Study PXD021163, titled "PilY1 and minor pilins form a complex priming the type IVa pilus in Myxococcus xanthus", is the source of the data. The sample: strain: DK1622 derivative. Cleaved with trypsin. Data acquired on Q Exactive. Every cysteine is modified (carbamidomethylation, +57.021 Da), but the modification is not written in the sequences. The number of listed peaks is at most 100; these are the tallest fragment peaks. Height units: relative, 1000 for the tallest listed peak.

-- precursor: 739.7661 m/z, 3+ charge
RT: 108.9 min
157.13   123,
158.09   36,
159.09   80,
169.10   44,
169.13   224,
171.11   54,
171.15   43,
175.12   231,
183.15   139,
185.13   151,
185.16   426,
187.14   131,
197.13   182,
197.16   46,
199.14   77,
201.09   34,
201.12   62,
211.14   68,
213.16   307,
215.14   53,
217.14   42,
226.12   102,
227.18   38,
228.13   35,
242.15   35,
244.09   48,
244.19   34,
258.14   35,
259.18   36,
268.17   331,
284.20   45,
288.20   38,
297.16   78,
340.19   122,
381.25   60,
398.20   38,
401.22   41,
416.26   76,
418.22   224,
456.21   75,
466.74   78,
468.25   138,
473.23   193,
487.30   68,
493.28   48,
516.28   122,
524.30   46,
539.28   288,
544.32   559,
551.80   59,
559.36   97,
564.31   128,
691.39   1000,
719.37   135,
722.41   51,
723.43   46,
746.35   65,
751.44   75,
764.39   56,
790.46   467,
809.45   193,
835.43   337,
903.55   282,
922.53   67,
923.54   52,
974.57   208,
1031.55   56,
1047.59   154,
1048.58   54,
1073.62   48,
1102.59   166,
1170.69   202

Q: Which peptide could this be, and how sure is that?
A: IVPLEQAPQAPVALVFGAGLAR
Reliability: secure

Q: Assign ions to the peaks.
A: 157.13 int AL-CO, 158.09 y1-NH3, 169.10 int AP, 169.13 int VP-CO, 171.11 int VA, 175.12 y1, 183.15 int PL-CO, 185.13 int AL, 185.16 a2, 197.13 int VP, 211.14 int PL, 213.16 b2, 226.12 int PQ, 242.15 int AGL, 268.17 int APV, 284.20 int VAL, 297.16 int QAP, 340.19 int PLE, 381.25 int PVAL, 416.26 y4, 468.25 int PLEQ, 487.30 y5, 493.28 int PQAPV, 539.28 int PLEQA, 544.32 y6, 564.31 int PQAPVA, 691.39 y7, 751.44 b7, 790.46 y8, 903.55 y9, 974.57 y10, 1047.59 b10, 1170.69 y12

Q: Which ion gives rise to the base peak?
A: m/z 691.39, ion y7, the last 7 residues (FGAGLAR), charge 1+.

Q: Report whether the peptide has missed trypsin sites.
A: No missed cleavages.